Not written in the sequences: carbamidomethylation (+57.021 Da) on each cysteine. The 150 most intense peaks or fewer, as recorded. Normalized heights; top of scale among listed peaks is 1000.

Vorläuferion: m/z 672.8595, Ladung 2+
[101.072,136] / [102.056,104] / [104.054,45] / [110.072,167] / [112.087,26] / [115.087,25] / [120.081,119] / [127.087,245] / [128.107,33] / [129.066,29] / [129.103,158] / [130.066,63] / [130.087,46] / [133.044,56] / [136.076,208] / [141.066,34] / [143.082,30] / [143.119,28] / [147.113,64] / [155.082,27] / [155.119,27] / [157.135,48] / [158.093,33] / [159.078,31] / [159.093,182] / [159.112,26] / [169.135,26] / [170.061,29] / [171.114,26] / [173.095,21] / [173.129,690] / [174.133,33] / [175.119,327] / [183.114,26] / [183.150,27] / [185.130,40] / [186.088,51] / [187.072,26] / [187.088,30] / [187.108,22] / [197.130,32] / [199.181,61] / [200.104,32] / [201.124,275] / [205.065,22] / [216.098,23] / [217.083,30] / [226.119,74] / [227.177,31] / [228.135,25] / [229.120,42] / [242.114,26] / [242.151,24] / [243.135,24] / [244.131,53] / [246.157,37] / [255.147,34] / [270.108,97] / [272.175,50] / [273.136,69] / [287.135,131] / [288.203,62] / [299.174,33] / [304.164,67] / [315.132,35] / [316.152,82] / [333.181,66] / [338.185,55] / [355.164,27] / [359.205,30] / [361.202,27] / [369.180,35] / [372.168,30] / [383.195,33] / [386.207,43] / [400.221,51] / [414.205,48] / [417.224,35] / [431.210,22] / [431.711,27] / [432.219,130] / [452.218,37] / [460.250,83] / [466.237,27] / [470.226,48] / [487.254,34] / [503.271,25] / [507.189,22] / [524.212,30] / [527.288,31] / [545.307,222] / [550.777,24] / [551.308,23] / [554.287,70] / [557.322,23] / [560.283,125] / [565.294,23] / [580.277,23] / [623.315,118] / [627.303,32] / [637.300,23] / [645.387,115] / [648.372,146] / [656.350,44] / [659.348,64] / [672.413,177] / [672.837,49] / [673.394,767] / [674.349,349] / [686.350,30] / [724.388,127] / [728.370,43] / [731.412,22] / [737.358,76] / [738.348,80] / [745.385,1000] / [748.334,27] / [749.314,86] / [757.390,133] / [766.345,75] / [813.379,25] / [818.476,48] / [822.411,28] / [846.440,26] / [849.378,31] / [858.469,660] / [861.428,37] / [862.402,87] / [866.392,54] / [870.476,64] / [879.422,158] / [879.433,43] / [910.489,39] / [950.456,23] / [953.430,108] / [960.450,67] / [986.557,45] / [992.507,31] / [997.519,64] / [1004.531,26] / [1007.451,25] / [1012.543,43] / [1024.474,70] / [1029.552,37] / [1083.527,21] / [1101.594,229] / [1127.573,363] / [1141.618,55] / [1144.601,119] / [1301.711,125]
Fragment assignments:
m/z 175.119: y1 +R
m/z 304.164: y2 +E
m/z 432.219: y3 +Q
m/z 545.307: y4 +L
m/z 745.385: y6 +AE
m/z 858.469: y7 +L
m/z 1144.601: y9 +DK[Carbamyl]
m/z 201.124: b2 +TV
m/z 316.152: b3 +D
m/z 487.254: b4 +K[Carbamyl]
m/z 158.093: y1-NH3
m/z 287.135: y2-NH3
m/z 414.205: y3-H2O
m/z 527.288: y4-H2O
m/z 728.370: y6-NH3
m/z 1012.543: y8-NH3
m/z 1127.573: y9-NH3
m/z 183.114: b2-H2O
m/z 470.226: b4-NH3
m/z 173.129: a2
m/z 157.135: LA-CO internal
m/z 185.130: LA internal
m/z 242.151: LQ internal
m/z 243.135: EL internal
m/z 386.207: VDK[Carbamyl] internal
m/z 400.221: DK[Carbamyl]L internal
m/z 101.072: Q immonium
m/z 102.056: E immonium
m/z 112.087: R-NH3 immonium
m/z 174.133: a2 13C
Match: TVDK[Carbamyl]LAELQER - fairly high
Calculated monoisotopic mass: 1343.7045 Da; Explained intensity: 39%; Observed mass: 1343.704 Da

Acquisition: The biological source of the sample is Enterobacter cloacae. Conditions of this sample: strain: ATCC 23355; material: cell lysate; extract: streptavidin enrichment of click-labelled proteins. The digest was prepared with trypsin. MS/MS acquired on Q Exactive Plus. Fragments with a clear isotope pattern were recalculated as singly charged ions.